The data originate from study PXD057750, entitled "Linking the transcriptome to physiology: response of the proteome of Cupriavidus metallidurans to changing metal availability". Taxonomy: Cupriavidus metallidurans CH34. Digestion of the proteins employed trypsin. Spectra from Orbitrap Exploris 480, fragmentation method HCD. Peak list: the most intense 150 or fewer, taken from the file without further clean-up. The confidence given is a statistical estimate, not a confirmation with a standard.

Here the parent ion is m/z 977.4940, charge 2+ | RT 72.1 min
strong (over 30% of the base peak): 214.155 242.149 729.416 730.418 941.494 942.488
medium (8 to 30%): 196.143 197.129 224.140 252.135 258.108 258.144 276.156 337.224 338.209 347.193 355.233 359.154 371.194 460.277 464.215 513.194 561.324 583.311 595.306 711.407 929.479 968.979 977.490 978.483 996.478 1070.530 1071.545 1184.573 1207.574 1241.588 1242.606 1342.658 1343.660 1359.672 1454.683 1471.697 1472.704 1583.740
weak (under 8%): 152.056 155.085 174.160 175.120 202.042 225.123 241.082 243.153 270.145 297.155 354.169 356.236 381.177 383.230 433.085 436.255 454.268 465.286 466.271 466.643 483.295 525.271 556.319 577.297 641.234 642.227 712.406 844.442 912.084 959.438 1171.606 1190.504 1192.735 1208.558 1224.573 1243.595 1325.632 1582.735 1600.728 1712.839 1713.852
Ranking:
1. QILQETGNEPDPATLAEK (confidence 99%)
Mods: none; Molecular formula: C83H136N22O32; Calculated mass: 1952.9691 Da; Error: +2.2 ppm; Intensity explained: 76%; Bonds covered: 14 of 17; Observed mass: 1952.973 Da; Order taken from the database: Q1-I2, P12-A13, E17-K18
Peak labels: 729.42 -> y7, 242.15 -> b2, 214.16 -> a2, 941.49 -> y9, 730.42 -> y7 iso1, 977.49 -> p^2, 355.23 -> b3, 1241.59 -> y12, 1342.66 -> y13, 347.19 -> y3, 460.28 -> y4, 338.21 -> b3-17, 561.32 -> y5, 258.11 -> int QE, 224.14 -> b2-18, 337.22 -> b3-18, 1343.66 -> y13 iso1, 1472.70 -> y14 iso1, 1471.70 -> y14, 968.98 -> p-17^2, 595.31 -> b5-17, 276.16 -> y2, 711.41 -> y7-18, 996.48 -> b9-17, 252.14 -> int PAT-18, 1583.74 -> y15-17 iso1, 371.19 -> int LQE, 1207.57 -> b11-18, 583.31 -> int PATLAE, 1184.57 -> y11, 1070.53 -> y10, 258.14 -> y2-18, 1454.68 -> y14-17, 359.15 -> int QET, 1712.84 -> y16, 465.29 -> b4-18, 1325.63 -> y13-17, 243.15 -> b2 iso1, 1713.85 -> y16 iso1, 454.27 -> int PATLA, 383.23 -> int PATL, 466.27 -> b4-17, 844.44 -> y8, 1208.56 -> b11-17, 270.15 -> int PAT, 1582.74 -> y15-17, 356.24 -> b3 iso1, 225.12 -> b2-17, 712.41 -> y7-18 iso1, 1224.57 -> y12-17, 483.30 -> b4, 381.18 -> int PDPA